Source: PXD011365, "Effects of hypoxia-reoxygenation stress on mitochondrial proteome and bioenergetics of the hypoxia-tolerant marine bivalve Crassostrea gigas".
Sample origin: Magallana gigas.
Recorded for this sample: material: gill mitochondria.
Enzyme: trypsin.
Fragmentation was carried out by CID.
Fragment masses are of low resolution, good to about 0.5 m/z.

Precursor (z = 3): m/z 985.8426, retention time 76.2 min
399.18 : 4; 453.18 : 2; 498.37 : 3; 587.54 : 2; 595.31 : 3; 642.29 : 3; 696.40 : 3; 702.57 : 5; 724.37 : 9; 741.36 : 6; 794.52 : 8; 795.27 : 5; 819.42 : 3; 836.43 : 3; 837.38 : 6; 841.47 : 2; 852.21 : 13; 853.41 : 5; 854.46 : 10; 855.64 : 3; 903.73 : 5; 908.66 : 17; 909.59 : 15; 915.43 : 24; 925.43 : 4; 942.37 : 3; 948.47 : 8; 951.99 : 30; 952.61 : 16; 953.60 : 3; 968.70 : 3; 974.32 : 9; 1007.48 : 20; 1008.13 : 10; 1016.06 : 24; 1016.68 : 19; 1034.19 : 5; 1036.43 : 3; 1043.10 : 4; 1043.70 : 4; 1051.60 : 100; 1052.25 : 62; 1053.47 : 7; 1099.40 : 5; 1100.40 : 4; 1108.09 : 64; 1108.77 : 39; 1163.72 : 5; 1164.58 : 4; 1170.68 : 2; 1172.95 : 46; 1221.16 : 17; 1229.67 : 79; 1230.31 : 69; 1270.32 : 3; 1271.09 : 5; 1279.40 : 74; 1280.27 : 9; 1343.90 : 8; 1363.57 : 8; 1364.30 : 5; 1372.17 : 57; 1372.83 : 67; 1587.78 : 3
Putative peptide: LVGEVNEIAQSIDALTEQLNNAENSRK (prob. 99%)
PTMs: none
Elemental formula: C123H207N37O47
Calculated monoisotopic mass: 2954.4945 Da
Error: +3.9 ppm
Matched intensity: 60%
Bonds covered: 15 of 26
Measured neutral mass: 2954.506 Da
Fragment annotation:
b4 399.18
b5 498.37
y10(2+) 587.54
b6-NH3 595.31
y12(2+) 702.57
b7-NH3 724.37
b7 741.36
y14(2+) 794.52
b8-H2O 836.43
b8-NH3 837.38
y15(2+) 852.21
b8 854.46
b8+i 855.64
y16(2+) 908.66
y8-NH3 or y25(3+) 915.43
b9 925.43
y26(3+) 948.47
y17(2+) 951.99
y18-NH3(2+) or y18-H2O(2+) 1007.48
y18(2+) 1016.06
y19(2+) 1051.60
y20(2+) 1108.09
y21-H2O(2+) 1163.72
y21(2+) 1172.95
y22(2+) 1229.67
y23(2+) 1279.40
y24(2+) 1343.90
y25(2+) 1372.17
y14 1587.78